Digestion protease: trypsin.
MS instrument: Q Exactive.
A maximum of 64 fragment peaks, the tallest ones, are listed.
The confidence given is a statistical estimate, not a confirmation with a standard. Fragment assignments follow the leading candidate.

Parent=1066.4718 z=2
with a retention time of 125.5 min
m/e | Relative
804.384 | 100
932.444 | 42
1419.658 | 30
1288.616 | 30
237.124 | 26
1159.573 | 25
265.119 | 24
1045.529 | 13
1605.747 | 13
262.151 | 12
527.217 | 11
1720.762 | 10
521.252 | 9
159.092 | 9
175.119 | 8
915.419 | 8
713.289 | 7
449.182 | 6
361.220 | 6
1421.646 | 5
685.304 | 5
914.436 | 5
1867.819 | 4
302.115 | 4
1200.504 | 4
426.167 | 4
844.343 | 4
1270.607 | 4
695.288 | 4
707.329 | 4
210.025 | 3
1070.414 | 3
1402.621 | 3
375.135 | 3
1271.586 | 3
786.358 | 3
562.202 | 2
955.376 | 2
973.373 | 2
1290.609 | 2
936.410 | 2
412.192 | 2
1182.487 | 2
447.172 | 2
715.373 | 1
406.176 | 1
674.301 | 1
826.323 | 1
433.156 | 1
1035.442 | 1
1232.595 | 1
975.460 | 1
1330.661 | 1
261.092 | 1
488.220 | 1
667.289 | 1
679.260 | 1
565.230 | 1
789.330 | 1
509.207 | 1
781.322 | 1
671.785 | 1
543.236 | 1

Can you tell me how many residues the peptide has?
16 residues in total.

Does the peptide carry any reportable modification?
Yes. On the peptide: carbamidomethylation on C13.

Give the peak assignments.
175.119 (y_1), 262.151 (y_2), 361.220 (y_3), 521.252 (y_4), 707.329 (y_5), 804.384 (y_6), 932.444 (y_7), 1045.529 (y_8), 1159.573 (y_9), 1288.616 (y_10), 1419.658 (y_11), 1605.747 (y_12), 1720.762 (y_13), 1867.819 (y_14), 265.119 (b_2), 412.192 (b_3), 527.217 (b_4), 713.289 (b_5), 844.343 (b_6), 973.373 (b_7), 1200.504 (b_9), 914.436 (y_7-H2O), 915.419 (y_7-NH3), 1270.607 (y_10-H2O), 1271.586 (y_10-NH3), 1402.621 (y_11-NH3), 509.207 (b_4-H2O), 695.288 (b_5-H2O), 826.323 (b_6-H2O), 955.376 (b_7-H2O), 1182.487 (b_9-H2O), 237.124 (a_2), 685.304 (a_5), 261.092 (internal-ME), 302.115 (internal-DW), 375.135 (internal-MEN), 426.167 (internal-YFD), 433.156 (internal-DWM), 447.172 (internal-WME), 449.182 (internal-FDW), 488.220 (internal-MENI), 543.236 (internal-PWC[Carbamidomethyl]V), 562.202 (internal-DWME), 159.092 (immonium W)

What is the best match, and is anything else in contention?
TYFDWMENIQPWC[Carbamidomethyl]VSR, probability 99%

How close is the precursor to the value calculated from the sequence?
By calculation the m/z is 1066.4719, which means an error of -0.1 ppm.

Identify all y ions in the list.
y1, y2, y3, y4, y5, y6, y7, y8, y9, y10, y11, y12, y13 and y14.

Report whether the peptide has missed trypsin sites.
No missed cleavages.

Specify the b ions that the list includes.
b2, b3, b4, b5, b6, b7 and b9.